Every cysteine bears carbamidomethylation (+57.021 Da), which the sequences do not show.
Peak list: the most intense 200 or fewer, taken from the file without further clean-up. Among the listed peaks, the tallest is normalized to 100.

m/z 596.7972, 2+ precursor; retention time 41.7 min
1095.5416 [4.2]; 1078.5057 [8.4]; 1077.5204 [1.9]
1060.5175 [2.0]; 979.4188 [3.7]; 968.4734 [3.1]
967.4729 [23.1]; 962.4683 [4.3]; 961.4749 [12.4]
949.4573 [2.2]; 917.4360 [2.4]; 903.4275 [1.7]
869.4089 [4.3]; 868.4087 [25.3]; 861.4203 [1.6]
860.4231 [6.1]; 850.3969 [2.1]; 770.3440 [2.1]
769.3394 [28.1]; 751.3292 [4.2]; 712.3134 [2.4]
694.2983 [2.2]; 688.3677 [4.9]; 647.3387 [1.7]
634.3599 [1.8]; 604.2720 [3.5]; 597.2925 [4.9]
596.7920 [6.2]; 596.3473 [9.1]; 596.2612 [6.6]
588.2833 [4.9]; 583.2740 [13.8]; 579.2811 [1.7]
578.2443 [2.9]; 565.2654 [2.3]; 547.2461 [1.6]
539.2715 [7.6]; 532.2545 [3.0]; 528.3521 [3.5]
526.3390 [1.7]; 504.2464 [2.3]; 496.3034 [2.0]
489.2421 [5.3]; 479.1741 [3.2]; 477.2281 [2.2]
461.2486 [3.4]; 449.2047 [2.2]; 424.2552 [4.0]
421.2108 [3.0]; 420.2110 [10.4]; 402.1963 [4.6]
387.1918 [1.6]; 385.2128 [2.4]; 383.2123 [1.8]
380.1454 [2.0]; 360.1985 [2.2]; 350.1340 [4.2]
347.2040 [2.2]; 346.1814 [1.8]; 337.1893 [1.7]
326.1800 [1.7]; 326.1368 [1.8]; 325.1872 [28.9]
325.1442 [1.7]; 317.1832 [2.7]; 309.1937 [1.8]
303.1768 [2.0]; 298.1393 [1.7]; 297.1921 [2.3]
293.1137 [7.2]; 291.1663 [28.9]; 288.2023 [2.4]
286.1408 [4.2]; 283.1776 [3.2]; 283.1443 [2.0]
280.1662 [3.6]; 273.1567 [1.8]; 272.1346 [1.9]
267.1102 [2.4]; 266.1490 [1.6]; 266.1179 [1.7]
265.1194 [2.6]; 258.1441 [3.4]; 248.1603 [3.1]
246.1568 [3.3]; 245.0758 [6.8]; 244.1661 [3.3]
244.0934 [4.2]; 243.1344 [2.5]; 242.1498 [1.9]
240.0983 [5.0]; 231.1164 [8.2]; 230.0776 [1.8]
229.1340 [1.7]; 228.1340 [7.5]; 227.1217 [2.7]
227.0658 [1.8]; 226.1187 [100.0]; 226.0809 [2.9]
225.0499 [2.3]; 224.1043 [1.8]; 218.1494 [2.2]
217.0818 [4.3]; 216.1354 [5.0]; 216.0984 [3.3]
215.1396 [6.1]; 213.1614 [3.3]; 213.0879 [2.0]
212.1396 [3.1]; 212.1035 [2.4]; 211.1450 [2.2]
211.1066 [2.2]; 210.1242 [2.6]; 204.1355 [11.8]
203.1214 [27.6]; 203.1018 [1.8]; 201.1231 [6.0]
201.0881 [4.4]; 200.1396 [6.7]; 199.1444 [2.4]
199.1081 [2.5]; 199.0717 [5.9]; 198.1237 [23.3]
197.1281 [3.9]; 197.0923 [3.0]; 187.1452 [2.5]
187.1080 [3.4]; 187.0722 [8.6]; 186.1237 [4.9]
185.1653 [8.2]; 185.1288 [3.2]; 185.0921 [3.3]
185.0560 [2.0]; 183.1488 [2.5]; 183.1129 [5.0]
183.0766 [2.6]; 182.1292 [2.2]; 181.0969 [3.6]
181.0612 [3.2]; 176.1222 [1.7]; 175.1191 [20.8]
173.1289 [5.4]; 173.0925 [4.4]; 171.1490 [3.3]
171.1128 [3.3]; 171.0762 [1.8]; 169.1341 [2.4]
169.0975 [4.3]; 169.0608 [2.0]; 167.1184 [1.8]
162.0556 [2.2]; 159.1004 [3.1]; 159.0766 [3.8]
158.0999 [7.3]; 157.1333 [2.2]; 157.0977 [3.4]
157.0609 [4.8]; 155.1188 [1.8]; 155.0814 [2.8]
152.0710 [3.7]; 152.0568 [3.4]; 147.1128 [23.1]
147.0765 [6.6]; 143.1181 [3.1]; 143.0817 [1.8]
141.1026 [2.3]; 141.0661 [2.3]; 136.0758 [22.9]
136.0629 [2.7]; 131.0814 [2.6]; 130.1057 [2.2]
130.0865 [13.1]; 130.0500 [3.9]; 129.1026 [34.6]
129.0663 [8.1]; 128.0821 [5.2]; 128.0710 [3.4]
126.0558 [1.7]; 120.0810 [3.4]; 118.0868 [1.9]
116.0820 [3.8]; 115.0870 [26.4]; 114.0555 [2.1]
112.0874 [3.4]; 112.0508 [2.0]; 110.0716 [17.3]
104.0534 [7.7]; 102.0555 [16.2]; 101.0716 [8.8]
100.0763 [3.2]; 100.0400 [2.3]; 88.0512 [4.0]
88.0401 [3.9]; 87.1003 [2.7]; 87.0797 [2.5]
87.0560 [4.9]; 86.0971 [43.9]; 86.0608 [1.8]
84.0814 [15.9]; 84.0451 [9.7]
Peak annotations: y1+ +K 147.1128 | y2+ +G 204.1355 | y3+ +S 291.1663 | y4+ +E 420.2110 | y5+ +Y 583.2740 | y6+ +E 712.3134 | y7+ +G 769.3394 | y8+ +V 868.4087 | y9+ +V 967.4729 | y10+ +Q 1095.5416 | b2+ +PQ 226.1187 | b3+ +V 325.1872 | b4+ +V 424.2552 | y1-H2O+ 129.1026 | y1-NH3+ 130.0865 | y2-H2O+ 186.1237 | y2-NH3+ 187.1080 | y3-H2O+ 273.1567 | y4-H2O+ 402.1963 | y5-H2O+ 565.2654 | y6-H2O+ 694.2983 | y7-H2O+ 751.3292 | y8-H2O+ 850.3969 | y9-H2O+ 949.4573 | y10-H2O+ 1077.5204 | y10-NH3+ 1078.5057 | y10-H2O++ 539.2715 | a2+ 198.1237 | a3+ 297.1921 | prec-NH3++ 588.2833 | internal VG 157.0977 | internal GE-CO 159.0766 | internal GE-H2O 169.0608 | internal VV-CO 171.1490 | internal GE 187.0722 | internal ES-H2O 199.0717 | internal VV 199.1444 | internal QV-CO 200.1396 | internal ES 217.0818 | internal QV 228.1340 | internal EY-CO 265.1194 | internal VGE 286.1408 | internal EY 293.1137 | internal GEY 350.1340 | internal YES 380.1454 | internal VGEY 449.2047 | immonium E-H2O 84.0451 | immonium K-NH3 84.0814 | immonium Q 101.0716 | immonium E 102.0555 | immonium Y 136.0758 | y1-H2O+ isotope 130.1057 | b2+ isotope 227.1217 | y4+ isotope 421.2108 | y7+ isotope 770.3440 | y8+ isotope 869.4089 | y9+ isotope 968.4734
What it could be:
1) PQVVGEYESGK - firm
Formula: C52H81N13O19
Monoisotopic mass: 1191.5772 Da
Intensity explained: 50%
Backbone bonds with an ion: 10 of 10
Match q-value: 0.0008
Observed mass: 1191.580 Da
Stretches of unproven order: none

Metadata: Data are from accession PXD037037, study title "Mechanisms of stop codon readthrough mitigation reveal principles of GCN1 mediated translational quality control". Species in the dataset: Caenorhabditis elegans and Homo sapiens. Protease for the digest: trypsin. Spectra were acquired by HCD fragmentation; the instrument was Q Exactive HF.